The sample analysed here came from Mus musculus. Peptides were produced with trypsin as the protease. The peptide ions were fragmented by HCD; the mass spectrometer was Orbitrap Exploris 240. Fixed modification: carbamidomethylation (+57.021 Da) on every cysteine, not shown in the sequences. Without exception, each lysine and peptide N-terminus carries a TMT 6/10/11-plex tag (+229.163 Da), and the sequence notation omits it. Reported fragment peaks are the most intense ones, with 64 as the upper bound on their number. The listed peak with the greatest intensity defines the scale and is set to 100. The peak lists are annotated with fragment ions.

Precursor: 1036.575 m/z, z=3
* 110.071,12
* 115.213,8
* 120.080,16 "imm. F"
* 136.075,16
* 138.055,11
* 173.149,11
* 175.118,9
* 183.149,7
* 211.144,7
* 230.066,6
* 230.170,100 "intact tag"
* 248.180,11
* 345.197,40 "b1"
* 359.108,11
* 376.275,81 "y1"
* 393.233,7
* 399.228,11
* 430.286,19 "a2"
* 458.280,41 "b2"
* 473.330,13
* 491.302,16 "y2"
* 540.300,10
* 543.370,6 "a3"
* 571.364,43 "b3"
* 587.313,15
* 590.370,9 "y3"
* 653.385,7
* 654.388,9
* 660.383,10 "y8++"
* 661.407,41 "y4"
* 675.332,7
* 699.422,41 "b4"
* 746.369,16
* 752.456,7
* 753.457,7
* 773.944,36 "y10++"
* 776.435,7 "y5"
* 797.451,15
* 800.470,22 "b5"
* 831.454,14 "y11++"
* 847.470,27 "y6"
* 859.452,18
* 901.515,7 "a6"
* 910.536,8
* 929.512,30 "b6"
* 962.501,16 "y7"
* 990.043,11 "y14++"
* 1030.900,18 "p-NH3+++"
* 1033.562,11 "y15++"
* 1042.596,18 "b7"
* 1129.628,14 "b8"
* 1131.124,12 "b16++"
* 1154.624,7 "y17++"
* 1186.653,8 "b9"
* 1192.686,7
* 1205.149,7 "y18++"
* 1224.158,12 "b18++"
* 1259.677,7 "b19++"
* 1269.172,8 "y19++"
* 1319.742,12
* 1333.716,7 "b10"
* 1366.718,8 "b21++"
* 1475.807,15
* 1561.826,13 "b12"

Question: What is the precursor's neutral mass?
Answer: Mass (neutral) 3106.703 Da, computed as (m/z − 1.00728) × 3.

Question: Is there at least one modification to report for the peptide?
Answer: Negative.

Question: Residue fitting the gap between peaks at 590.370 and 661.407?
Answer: The distance between the peaks is 71.037, which fits the residue mass of alanine (A), 71.037.

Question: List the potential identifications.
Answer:
1) DLLQTELSGFLDVQKDADAVDK, near certain, 99%

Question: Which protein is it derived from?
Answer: Protein S100-A1 (S100a1, P56565), residues 36 to 57.

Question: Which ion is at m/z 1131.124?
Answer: Ion: b16++. m/z: 1131.124. Corresponds to the first 16 residues (DLLQTELSGFLDVQKD), charge 2+.

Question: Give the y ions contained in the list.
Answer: y1, y2, y3, y4, y5, y6, y7, y8, y10, y11, y14, y15, y17, y18 and y19.

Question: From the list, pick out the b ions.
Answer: b1, b2, b3, b4, b5, b6, b7, b8, b9, b10, b12, b16, b18, b19 and b21.